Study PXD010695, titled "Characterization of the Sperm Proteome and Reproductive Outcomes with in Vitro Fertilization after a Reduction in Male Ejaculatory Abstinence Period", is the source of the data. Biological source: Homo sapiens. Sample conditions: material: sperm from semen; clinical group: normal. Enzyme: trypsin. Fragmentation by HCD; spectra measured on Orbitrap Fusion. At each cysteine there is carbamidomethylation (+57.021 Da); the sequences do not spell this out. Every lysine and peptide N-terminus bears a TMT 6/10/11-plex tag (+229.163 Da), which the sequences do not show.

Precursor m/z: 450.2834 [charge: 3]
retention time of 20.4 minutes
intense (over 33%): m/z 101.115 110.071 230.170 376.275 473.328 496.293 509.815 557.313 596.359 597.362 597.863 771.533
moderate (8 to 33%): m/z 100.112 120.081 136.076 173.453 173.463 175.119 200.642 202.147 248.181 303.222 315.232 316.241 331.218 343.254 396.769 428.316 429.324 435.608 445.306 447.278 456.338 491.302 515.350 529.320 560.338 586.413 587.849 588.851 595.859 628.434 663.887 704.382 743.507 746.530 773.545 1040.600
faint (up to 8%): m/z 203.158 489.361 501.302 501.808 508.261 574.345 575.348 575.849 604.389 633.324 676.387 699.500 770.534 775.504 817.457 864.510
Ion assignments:
- imm F, 120.081
- intact tag, 230.170
- a1, 303.222
- b1, 331.218
- y1, 376.275
- y4++, 396.769
- y6-NH3++, 501.302
- y6-NH3++ iso1, 501.808
- y6++, 509.815
- y2-NH3, 515.350
- a3, 529.320
- b3, 557.313
- y3-NH3, 628.434
- a4, 676.387
- b4, 704.382
- y4-NH3, 775.504
Best hit: TPEFLRK
Chance of being right: 98%
Could also be: none in contention
Molecular formula: C57[13C]8H107N13[15N]2O15
Precursor error: +0.3 ppm
Share of listed intensity explained: 34%
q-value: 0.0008
From protein: Elongation factor 1-gamma (EEF1G, P26641)
Protein positions: 46-52
Taxon: Homo sapiens
Precursor neutral mass: 1347.828 Da
Stretches of unproven order: P2-E3, L5-R6